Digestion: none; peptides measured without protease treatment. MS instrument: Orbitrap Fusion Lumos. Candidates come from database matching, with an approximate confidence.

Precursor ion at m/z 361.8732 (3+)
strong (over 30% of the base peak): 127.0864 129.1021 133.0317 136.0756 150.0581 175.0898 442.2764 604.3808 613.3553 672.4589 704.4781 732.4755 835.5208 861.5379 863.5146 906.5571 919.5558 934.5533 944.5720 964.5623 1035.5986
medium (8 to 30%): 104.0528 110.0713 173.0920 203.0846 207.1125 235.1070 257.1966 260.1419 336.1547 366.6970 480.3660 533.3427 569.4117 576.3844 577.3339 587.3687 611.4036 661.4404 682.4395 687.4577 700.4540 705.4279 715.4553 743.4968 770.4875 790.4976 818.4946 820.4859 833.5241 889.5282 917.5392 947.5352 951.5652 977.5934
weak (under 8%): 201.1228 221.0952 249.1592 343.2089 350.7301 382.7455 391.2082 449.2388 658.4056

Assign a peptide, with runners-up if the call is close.
* AMKKKIYAM | 99%

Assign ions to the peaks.
immonium M = 104.0528 | immonium Y = 136.0756 | y1 = 150.0581 | a2 = 175.0898 | b2 = 203.0846 | y2 = 221.0952 | b6++ = 350.7301 | internal-KKIY = 533.3427 | b5 = 587.3687 | a6 = 672.4589 | b6-H2O = 682.4395 | b6 = 700.4540 | a7 = 835.5208 | b7 = 863.5146 | a8 = 906.5571 | b8 = 934.5533

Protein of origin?
Gigaxonin (GAN, Q9H2C0), residues 418 to 426.